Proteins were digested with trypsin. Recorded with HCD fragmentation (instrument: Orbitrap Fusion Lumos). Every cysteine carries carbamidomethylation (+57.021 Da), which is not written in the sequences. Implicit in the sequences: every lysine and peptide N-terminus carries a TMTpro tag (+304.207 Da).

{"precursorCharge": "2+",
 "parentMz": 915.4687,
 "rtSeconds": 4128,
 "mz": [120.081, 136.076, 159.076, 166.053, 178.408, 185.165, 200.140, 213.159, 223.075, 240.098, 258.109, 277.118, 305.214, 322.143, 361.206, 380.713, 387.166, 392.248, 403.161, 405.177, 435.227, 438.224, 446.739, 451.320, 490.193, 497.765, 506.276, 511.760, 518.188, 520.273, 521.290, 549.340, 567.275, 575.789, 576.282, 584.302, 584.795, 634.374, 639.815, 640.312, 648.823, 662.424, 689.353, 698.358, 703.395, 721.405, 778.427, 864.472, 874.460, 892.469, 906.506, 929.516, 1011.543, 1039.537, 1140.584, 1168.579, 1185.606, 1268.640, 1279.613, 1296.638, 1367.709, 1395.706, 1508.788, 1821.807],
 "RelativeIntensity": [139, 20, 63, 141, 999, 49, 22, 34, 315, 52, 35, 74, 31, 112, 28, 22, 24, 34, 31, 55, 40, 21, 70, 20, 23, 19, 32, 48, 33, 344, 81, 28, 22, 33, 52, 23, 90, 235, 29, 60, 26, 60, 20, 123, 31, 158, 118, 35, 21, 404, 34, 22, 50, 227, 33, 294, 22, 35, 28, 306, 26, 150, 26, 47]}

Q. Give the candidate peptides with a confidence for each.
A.
#1 SELSGNFEQVIVGM(ox), 0.99

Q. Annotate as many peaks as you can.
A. 166.053 is y1 +M(ox), 223.075 is y2 +G, 322.143 is y3 +V, 435.227 is y4 +I, 392.248 is b1 +S, 521.290 is b2 +E, 634.374 is b3 +L, 721.405 is b4 +S, 778.427 is b5 +G, 892.469 is b6 +N, 1039.537 is b7 +F, 1168.579 is b8 +E, 1296.638 is b9 +Q, 1395.706 is b10 +V, 1508.788 is b11 +I, 159.076 is y2-64, 703.395 is b4-18, 874.460 is b6-18, 1279.613 is b9-17, 864.472 is a6, 1011.543 is a7, 1140.584 is a8, 1268.640 is a9, 1367.709 is a10, 185.165 is VI-28 internal, 213.159 is VI internal, 240.098 is EQ-18 internal, 258.109 is EQ internal, 277.118 is FE internal, 387.166 is FEQ-18 internal, 405.177 is FEQ internal, 120.081 is immonium F, 305.214 is intact tag

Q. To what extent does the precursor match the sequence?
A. m/z (calc) = 915.4674; error = +1.5 ppm.